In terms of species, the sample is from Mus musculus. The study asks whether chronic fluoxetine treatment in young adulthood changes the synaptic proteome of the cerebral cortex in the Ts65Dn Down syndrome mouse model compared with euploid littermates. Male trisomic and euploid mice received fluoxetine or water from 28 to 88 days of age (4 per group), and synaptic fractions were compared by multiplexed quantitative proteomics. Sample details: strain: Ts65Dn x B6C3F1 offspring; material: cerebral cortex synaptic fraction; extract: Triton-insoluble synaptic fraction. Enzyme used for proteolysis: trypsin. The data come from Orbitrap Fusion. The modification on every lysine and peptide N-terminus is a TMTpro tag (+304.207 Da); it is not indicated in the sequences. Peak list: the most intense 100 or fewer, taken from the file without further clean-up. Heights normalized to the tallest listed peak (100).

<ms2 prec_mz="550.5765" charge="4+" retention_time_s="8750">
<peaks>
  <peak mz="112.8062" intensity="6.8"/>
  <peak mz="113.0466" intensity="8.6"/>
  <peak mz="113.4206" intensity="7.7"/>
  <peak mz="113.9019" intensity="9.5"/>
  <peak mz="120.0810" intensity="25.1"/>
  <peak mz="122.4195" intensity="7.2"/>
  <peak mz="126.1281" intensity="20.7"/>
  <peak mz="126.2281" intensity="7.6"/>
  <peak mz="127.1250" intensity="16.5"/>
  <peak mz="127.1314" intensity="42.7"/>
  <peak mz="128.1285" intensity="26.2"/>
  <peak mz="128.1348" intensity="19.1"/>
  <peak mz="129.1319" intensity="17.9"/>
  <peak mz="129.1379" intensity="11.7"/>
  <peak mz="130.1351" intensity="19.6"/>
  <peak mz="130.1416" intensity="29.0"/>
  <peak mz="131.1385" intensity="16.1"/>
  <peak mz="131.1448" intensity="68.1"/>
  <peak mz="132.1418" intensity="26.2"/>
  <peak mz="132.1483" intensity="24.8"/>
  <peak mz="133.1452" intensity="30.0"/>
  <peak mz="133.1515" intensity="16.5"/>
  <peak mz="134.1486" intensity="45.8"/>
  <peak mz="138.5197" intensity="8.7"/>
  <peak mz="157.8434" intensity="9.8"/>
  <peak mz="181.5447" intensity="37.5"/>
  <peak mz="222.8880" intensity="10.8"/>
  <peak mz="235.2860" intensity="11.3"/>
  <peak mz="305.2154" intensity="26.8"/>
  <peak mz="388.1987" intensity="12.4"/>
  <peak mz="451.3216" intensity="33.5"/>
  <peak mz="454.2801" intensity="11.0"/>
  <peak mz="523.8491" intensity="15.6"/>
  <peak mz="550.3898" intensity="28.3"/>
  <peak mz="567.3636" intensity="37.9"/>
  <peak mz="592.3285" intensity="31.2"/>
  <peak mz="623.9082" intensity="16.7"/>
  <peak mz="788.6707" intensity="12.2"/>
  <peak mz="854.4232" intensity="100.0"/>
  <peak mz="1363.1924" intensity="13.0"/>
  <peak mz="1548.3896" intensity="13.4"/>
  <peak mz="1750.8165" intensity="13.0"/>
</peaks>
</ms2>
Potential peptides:
  ATDFDVLSYKK (0.99)
Monoisotopic mass: 2198.2769 Da
Precursor error: +0.0 ppm
Bonds covered: 6 of 10
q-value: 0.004
Protein: Phosphatidylinositol-3-phosphatase SAC1 (Sacm1l, Q9EP69)
Protein's organism: Mus musculus
Observed mass: 2198.277 Da
Residues the ladder does not order: A1-D3, F4-D5, Y9-K10
Ions assigned: 120.0810 (F immonium), 126.1281 (reporter), 127.1250 (reporter), 127.1314 (reporter), 128.1285 (reporter), 128.1348 (reporter), 129.1319 (reporter), 129.1379 (reporter), 130.1351 (reporter), 130.1416 (reporter), 131.1385 (reporter), 131.1448 (reporter), 132.1418 (reporter), 132.1483 (reporter), 133.1452 (reporter), 133.1515 (reporter), 134.1486 (reporter), 305.2154 (tag ion), 451.3216 (y1), 523.8491 (y3++), 567.3636 (y4++), 592.3285 (b3), 623.9082 (y5++), 854.4232 (b5)